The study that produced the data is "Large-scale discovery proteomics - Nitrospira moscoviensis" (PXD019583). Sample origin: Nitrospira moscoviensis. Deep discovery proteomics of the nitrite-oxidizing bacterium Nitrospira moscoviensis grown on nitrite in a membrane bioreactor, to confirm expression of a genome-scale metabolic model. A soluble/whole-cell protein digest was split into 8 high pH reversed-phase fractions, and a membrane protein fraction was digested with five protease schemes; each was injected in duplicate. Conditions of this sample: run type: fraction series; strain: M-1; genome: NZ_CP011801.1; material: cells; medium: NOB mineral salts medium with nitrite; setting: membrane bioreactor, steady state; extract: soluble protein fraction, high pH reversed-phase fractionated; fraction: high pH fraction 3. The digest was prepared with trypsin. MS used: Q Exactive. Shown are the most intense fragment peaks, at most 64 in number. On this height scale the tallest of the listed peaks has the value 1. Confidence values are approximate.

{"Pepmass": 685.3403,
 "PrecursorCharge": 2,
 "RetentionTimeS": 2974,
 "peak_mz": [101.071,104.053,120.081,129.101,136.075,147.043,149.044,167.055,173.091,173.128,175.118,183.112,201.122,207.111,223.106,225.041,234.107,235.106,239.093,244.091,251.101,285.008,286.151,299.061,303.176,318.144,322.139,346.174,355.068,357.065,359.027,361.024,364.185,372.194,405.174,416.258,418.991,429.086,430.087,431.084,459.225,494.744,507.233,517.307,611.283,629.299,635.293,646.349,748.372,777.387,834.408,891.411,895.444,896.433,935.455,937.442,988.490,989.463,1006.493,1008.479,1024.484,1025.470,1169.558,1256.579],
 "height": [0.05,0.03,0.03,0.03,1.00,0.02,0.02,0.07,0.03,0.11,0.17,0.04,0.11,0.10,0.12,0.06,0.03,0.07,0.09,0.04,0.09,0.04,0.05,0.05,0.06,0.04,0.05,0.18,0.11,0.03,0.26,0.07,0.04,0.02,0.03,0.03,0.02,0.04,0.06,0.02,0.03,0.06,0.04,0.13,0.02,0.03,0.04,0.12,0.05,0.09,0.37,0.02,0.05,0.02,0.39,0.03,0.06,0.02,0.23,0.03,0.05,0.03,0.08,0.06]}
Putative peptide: LSYATGMETIQR (almost certain, 99%)
Mods: none
Bond coverage: 11 of 11
From protein: Aminotransferase (aspC, A0A0K2GBZ8)
Protein positions: 373-384
Fragment ions:
101.071 Imm-Q
104.053 Imm-M
136.075 Imm-Y
173.091 int. AT
173.128 a2
175.118 y1
183.112 b2-H2O
201.122 b2
207.111 int. YA-CO
223.106 int. SY-CO
235.106 int. YA
251.101 int. SY
286.151 y2-NH3
303.176 y2
322.139 int. SYA
346.174 b3-H2O
364.185 b3
416.258 y3
459.225 y8-H2O^2+
494.744 y9-H2O^2+
517.307 y4
646.349 y5
777.387 y6
834.408 y7
935.455 y8
988.490 y9-H2O
989.463 y9-NH3
1006.493 y9
1169.558 y10
1256.579 y11